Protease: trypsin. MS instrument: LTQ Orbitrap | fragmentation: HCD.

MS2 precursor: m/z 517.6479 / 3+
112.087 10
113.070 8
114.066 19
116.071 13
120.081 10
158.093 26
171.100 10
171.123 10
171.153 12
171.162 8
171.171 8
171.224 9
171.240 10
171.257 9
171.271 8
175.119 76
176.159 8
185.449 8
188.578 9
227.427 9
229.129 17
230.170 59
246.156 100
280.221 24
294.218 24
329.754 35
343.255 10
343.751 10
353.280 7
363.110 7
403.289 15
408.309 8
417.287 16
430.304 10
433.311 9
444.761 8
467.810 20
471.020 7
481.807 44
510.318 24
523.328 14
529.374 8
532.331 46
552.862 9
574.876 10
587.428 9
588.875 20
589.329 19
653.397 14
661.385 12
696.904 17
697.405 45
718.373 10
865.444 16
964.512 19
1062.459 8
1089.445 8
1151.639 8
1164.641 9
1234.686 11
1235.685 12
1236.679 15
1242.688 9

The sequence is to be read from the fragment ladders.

With m/z 517.6479 and charge 3+, the precursor has a neutral mass of 1549.922 Da.

y ions read from the C-terminal end; the starting point is water plus a proton (19.018):
y1 175.119: +156.101 = R
y2 246.156: +71.037 = A
y(n) 589.329: +343.173 = an unresolved gap
y(n) 718.373: +129.044 = E
y(n) 865.444: +147.071 = F
y(n) 964.512: +99.068 = V
Subtracting the last y ion from MH+: 586.42 = K(+229.16) with the terminal +229.16

Reading, N- to C-terminus: [+229.1629]-K[+229.1629]VFE[343.173]AR (unresolved stretches are given as masses).

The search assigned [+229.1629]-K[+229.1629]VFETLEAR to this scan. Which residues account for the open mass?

TLE accounts for the 343.173 gap (calc. 343.174).
Calculated mass 1549.923 Da; observed 1549.922 Da.

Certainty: 0.99
Identified fragments: imm. R-NH3 at 112.087, imm. F at 120.081, y1-NH3+ at 158.093, y1+ at 175.119, y2-NH3+ at 229.129, whole tag at 230.170, y2+ at 246.156, b1++ at 294.218, b2++ at 343.751, b3++ at 417.287, b4++ at 481.807, b5-H2O++ at 523.328, b5++ at 532.331, b1+ at 587.428, b6++ at 588.875, y5+ at 589.329, b7++ at 653.397, y6+ at 718.373, y7+ at 865.444, y8+ at 964.512